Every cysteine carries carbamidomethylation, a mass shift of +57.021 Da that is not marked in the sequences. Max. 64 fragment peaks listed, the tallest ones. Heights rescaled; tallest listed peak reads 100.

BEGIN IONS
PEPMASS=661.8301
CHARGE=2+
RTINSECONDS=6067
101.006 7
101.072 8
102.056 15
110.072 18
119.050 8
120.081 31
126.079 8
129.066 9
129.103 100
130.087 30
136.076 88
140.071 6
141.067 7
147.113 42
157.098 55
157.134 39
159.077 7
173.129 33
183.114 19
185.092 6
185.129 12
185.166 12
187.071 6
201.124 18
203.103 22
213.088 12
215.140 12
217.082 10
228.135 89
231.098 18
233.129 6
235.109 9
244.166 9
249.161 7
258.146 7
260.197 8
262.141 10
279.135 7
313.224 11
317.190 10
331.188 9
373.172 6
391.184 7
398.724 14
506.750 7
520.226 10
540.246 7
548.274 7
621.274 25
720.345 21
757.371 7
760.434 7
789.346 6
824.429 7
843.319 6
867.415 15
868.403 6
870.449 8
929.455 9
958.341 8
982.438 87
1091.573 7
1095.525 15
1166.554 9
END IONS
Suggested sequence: GVAIN(deam)FVTEEDK
Certainty: 99%
Not ruled out: none found
PTMs: deamidation on N5 | Chemical formula: C58H91N13O22 | Explained intensity: 65% | Bonds covered: 10 of 11 | From protein: Eukaryotic initiation factor 4A-II (EIF4A2, Q14240) | Location: 371-382 | Observed mass: 1321.646 Da | Stretches of unproven order: G1-V2
Annotated peaks: 102.06 -> E immonium; 120.08 -> F immonium; 129.10 -> a2+; 130.09 -> y1-NH3+; 147.11 -> y1+; 157.10 -> b2+; 157.13 -> AI-CO internal; 173.13 -> VT-CO internal; 183.11 -> VT-H2O internal; 185.13 -> AI internal; 201.12 -> VT internal; 203.10 -> TE-CO internal; 213.09 -> TE-H2O internal; 228.14 -> b3+; 231.10 -> TE internal; 262.14 -> y2+; 373.17 -> y3-H2O+; 391.18 -> y3+; 520.23 -> y4+; 621.27 -> y5+; 720.35 -> y6+; 867.42 -> y7+; 982.44 -> y8+; 1095.53 -> y9+; 1166.55 -> y10+

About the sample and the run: The biological material was derived from Homo sapiens. Sample conditions: method: Q Exactive, LC-MS/MS. The digestion used trypsin. Peptide fragmentation: HCD.